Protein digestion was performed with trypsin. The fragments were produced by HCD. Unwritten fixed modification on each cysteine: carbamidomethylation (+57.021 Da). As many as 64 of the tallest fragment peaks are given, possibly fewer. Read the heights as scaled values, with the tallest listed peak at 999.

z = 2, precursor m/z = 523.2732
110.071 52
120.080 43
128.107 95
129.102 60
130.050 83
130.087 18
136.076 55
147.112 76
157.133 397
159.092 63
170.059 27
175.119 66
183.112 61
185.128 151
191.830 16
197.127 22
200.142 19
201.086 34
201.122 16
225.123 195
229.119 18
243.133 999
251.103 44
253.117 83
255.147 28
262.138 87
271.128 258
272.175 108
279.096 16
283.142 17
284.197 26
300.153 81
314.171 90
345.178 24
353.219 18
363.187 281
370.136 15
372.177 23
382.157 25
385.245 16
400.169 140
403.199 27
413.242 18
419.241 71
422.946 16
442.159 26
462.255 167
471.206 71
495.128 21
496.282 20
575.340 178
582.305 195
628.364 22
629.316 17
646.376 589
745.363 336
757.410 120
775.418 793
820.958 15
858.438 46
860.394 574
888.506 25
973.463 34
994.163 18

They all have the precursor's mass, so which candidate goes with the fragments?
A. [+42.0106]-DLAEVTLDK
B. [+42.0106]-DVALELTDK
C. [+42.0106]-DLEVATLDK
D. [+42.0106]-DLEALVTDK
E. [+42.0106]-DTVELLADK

D = [+42.0106]-DLEALVTDK.

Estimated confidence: 99%
Ions assigned:
y1-H2O: 129.10
a1: 130.05
y1-NH3: 130.09
y1: 147.11
int(AL-CO): 157.13
int(VT-H2O): 183.11
int(AL): 185.13
int(EA): 201.09
int(VT): 201.12
a2: 243.13
b2-H2O: 253.12
y2: 262.14
b2: 271.13
int(ALV): 284.20
int(LEA): 314.17
y3-H2O: 345.18
y3: 363.19
a3: 372.18
b3-H2O: 382.16
int(ALVT): 385.25
b3: 400.17
y4: 462.26
b4: 471.21
y5: 575.34
y6-H2O: 628.36
y6: 646.38
y7-H2O: 757.41
y7: 775.42
y8: 888.51